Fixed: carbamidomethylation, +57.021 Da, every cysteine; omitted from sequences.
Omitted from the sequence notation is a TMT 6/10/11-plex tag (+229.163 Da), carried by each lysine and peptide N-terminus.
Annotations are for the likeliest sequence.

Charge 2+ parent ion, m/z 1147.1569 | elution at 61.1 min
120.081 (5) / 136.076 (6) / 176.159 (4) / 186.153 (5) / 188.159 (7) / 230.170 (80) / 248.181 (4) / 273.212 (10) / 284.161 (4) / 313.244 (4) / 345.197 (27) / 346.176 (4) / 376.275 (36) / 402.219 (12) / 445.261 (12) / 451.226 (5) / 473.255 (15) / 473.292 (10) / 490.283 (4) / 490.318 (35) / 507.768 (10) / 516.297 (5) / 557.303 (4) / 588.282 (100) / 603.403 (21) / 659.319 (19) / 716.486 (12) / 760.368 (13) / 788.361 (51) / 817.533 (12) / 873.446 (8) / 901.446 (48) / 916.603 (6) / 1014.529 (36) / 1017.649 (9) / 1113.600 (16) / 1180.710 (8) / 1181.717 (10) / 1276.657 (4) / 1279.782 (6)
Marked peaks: 376.275 (y1); 490.318 (y2); 603.403 (y3); 716.486 (y4); 817.533 (y5); 916.603 (y6); 1017.649 (y7); 1180.710 (y8); 1279.782 (y9); 345.197 (b1); 402.219 (b2); 473.255 (b3); 588.282 (b4); 659.319 (b5); 788.361 (b6); 901.446 (b7); 1014.529 (b8); 1113.600 (b9); 1276.657 (b10); 473.292 (y2-NH3); 445.261 (a3); 760.368 (a6); 873.446 (a7); 136.076 (imm. Y); 230.170 (tag ion); 1181.717 (y8 13C)
ID: N(+0.98)GADAELLVYTVTLINK 99%
Mods: deamidation on N1; Precursor mass error: +0.4 ppm; Share of listed intensity explained: 89%; Organism: Mus musculus; Observed mass: 2292.299 Da

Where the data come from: Organism of origin: Mus musculus. The sample: strain: C57BL/6 background; material: tibialis anterior muscle; health: mixed: healthy and Duchenne muscular dystrophy models; time: 16 weeks of age; multiplexed genotypes: wild type, mdx, mdx52 (3 mice each); fraction: IEF fraction 12. Digestion of the proteins employed trypsin. Instrument = Q Exactive; fragmentation = HCD.